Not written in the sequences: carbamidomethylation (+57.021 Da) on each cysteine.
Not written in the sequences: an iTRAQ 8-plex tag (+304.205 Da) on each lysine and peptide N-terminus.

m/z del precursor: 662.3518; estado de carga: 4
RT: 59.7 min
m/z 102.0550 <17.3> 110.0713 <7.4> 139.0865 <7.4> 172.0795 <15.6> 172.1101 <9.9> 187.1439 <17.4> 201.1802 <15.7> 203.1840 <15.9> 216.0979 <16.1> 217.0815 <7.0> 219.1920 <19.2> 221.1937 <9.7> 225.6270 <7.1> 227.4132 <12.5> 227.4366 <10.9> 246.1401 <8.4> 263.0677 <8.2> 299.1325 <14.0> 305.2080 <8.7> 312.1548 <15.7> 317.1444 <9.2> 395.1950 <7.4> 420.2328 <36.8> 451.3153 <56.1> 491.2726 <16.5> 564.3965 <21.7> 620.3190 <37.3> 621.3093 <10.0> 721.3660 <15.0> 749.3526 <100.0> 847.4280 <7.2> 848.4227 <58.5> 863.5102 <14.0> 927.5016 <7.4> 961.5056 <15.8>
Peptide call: DAEEVISQTIDTITDM(ox)IK, probability 0.99
PTMs: oxidation on M16
Formula: C99[13C]14H192N26[15N]2O41S
Calculated mass: 2645.3931 Da
Error: -5.7 ppm
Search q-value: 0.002
Protein: Collagen type VI alpha 2 chain (COL6A2, A0A8C2P5N3)
Species: Capra hircus
Order not fixed by the main ion series: S7-I13, T14-M16
Annotation:
749.3526 → b4
848.4227 → b5
451.3153 → y1
620.3190 → b3
420.2328 → b1
564.3965 → y2
102.0550 → immonium E
491.2726 → b2
216.0979 → int. SQ
961.5056 → b6
863.5102 → y5-CH4SO
299.1325 → int. SQT-H2O
317.1444 → int. SQT
305.2080 → whole tag
263.0677 → int. DM(ox)
927.5016 → y5
217.0815 → int. DT

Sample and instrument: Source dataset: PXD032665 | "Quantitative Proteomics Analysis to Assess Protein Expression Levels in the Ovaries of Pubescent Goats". The sample was prepared from Capra hircus. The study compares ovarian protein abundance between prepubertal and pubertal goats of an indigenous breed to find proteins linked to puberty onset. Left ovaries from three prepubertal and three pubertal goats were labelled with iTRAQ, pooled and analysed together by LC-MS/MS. Recorded for this sample: strain: Anhui white goat; material: ovary; itraq mix: prepubertal and pubertal ovaries. Enzymatic digestion was performed using trypsin. The mass spectrometer was Q Exactive HF.